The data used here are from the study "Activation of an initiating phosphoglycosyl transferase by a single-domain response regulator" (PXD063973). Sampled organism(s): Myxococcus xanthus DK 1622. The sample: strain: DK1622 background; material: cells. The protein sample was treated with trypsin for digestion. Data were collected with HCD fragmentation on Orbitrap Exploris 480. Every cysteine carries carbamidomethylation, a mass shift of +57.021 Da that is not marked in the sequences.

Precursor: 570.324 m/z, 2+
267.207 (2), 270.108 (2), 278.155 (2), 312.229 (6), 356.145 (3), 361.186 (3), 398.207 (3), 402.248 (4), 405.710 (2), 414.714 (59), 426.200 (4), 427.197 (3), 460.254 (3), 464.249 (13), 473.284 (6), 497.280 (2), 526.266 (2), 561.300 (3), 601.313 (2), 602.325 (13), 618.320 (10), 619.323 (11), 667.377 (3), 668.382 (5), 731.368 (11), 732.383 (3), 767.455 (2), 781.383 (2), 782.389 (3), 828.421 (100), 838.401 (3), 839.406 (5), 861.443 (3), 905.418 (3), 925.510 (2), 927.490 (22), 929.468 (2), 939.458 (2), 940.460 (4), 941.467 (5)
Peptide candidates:
- VIVPEEAGAVR (0.99)
PTMs: none; Formula: C50H86N14O16; Share of listed intensity explained: 71%; Cleavages seen: 6 of 10; Source protein: Uncharacterized protein (MXAN_6189, Q1CZ53); Measured neutral mass: 1138.633 Da; Stretches of unproven order: V1-I2, G8-R11
Peak annotations: 402.248 (y4) | 473.284 (y5) | 602.325 (y6) | 731.368 (y7) | 828.421 (y8) | 414.714 (y8++) | 927.490 (y9) | 464.249 (y9++) | 312.229 (b3) | 405.710 (y8-H2O++) | 356.145 (int. PEE)
Probably mixed in: KIPGDGVVTGYGTVEGR, 3+, precursor 568.97. Ions: 361.186 (y3) | 460.254 (y4) | 561.300 (y5) | 618.320 (y6) | 667.377 (b7) | 781.383 (y7) | 838.401 (y8) | 939.458 (y9)